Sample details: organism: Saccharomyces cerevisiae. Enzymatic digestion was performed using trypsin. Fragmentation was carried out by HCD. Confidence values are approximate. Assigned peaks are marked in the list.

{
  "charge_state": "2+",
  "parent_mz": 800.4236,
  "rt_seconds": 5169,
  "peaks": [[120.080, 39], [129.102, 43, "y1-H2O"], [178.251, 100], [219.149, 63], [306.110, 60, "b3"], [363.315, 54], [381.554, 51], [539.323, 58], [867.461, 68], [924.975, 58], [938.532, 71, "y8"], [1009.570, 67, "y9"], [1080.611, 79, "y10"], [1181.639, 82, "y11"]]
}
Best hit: TGM[+15.9949]LTAAAIEVLHEK (good, 90%)
Theoretical neutral mass: 1598.8338 Da; Precursor error: -0.7 ppm; Matched intensity: 45%; Backbone bonds with an ion: 5 of 14; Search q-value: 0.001; Precursor neutral mass: 1598.833 Da; Stretches of unproven order: T1-M3, A8-K15